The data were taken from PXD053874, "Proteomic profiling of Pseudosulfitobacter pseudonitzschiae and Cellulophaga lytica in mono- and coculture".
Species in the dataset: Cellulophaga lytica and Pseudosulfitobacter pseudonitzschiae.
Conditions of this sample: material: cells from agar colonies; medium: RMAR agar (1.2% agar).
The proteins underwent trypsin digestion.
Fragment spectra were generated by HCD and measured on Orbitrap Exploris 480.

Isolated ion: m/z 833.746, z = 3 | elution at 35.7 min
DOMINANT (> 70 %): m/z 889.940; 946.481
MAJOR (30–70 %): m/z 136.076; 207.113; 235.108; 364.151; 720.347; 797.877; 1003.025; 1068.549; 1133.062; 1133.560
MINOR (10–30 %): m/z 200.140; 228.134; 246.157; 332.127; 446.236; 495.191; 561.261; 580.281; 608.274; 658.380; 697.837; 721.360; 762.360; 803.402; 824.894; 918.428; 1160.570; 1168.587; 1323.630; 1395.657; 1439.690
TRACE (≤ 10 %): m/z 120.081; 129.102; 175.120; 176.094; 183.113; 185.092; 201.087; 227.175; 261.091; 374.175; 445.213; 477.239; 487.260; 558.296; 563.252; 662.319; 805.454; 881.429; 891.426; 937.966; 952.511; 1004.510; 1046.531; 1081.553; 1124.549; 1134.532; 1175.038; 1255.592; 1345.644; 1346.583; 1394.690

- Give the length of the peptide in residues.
  Its length is 22 residues.

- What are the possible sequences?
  {"YAEMLLLAAEAYNKDNKDAEAR": "99%"}

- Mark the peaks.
  immonium Y 136.076 | y1 175.120 | int AE 201.087 | a2 207.113 | int LL 227.175 | b2 235.108 | y2 246.157 | int EM 261.091 | int AEM 332.127 | b3 364.151 | int EML 374.175 | int AEML 445.213 | y4 446.236 | int EMLL 487.260 | b4 495.191 | y5 561.261 | a5 580.281 | b5 608.274 | y11²⁺ 662.319 | y12²⁺ 697.837 | b6 721.360 | y13²⁺ 762.360 | y14²⁺ 797.877 | y7 803.402 | y16-NH3²⁺ 881.429 | y16²⁺ 889.940 | y8 918.428 | y17-NH3²⁺ 937.966 | y17²⁺ 946.481 | y18²⁺ 1003.025 | y9 1046.531 | y19²⁺ 1068.549 | y20-NH3²⁺ 1124.549 | y20²⁺ 1133.062 | y20²⁺+i 1133.560 | y10 1160.570 | y21²⁺ 1168.587 | y11 1323.630

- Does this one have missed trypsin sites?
  2, on the C-terminal side of K14 and K17.

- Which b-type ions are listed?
  b2, b3, b4, b5 and b6.

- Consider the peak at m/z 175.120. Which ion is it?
  m/z 175.120 = y1; the last residue (R), charge 1+.

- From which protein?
  RagB/SusD domain-containing protein (Celly_2351, F0RGW6, Cellulophaga lytica), residues 403 to 424.